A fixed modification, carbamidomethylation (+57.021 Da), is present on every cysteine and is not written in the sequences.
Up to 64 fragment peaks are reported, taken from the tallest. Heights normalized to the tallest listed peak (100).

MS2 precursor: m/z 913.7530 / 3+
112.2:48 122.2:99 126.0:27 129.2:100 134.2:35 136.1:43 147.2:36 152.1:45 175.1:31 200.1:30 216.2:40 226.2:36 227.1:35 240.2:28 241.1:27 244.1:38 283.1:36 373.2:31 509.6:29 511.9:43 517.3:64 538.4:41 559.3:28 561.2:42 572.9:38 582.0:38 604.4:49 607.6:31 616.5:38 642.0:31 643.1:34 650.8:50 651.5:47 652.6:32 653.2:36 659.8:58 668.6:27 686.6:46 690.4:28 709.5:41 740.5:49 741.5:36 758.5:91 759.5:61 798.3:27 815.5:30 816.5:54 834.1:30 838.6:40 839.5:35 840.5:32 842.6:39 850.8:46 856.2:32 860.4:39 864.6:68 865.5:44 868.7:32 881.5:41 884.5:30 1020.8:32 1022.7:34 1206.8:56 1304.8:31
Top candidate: GSHVHSGPTSAGSSSVPSPGQPGS[Phospho]PSVSK
Reliability: 80%
Also possible: GSHVHSGPTSAGSSSVPS[Phospho]PGQPGSPSVSK (10%)
The doubt is over which residue is modified.
Taxon: Homo sapiens | Precursor neutral mass: 2738.237 Da
Labelled peaks (first sequence):
y(1) 147.2
b(11)(2+) 509.6
y(5) 517.3
b(12)(2+) 538.4
b(13)(2+) 582.0
b(15)(2+) 668.6
y(16)-H3PO4(2+) or y(8)-H3PO4 740.5
y(8) 838.6
b(9) 860.4
p-H3PO4(3+) 881.5
y(13) 1304.8

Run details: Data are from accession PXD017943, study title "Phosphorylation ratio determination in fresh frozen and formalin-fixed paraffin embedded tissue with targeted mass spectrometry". organism=Homo sapiens. Sample conditions: material: formalin-fixed paraffin-embedded brain tissue; clinical group: normal brain. The mass spectrometer used for acquisition was Orbitrap Fusion Lumos. MS2 resolution: low (0.5 m/z tolerance).